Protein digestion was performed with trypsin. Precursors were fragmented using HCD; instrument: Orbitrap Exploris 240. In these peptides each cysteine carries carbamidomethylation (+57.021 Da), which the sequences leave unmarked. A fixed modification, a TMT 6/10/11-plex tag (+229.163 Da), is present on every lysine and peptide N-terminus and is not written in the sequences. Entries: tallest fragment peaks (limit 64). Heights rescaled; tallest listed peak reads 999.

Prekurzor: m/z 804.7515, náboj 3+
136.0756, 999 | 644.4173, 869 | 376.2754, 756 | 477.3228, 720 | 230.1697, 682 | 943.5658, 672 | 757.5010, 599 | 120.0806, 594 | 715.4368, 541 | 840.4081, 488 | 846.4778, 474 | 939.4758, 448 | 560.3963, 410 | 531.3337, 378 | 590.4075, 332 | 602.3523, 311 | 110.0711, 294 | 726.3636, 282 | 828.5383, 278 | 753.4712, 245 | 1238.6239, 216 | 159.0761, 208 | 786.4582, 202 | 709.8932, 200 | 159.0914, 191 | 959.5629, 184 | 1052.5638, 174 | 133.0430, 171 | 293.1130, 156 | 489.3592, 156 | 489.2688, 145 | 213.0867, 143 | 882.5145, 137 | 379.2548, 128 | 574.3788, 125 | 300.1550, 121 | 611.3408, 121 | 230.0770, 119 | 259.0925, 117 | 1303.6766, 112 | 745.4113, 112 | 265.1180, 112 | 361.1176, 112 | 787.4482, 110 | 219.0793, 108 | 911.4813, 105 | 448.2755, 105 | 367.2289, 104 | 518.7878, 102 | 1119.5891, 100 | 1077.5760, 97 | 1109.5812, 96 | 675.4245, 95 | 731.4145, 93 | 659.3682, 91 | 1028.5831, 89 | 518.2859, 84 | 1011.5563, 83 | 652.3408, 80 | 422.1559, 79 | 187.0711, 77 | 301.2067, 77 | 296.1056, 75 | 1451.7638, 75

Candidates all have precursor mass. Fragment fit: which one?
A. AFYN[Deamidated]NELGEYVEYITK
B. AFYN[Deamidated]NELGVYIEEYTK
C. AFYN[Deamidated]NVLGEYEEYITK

Answer: C
Counting the matched b and y ions gives 10 for A, 9 for B and 16 for C.

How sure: high, 95%
Fragment assignments:
  120.08 imm. F
  136.08 imm. Y
  230.17 tag ion
  300.16 int(LGE)
  301.21 b1
  376.28 y1
  422.16 int(EYE)
  448.28 b2
  477.32 y2
  590.41 y3
  611.34 b3
  652.34 y8 2+
  726.36 b4
  753.47 y4
  840.41 b5
  882.51 y5
  911.48 a6
  939.48 b6
  1011.56 y6
  1052.56 b7
  1109.58 b8
  1238.62 b9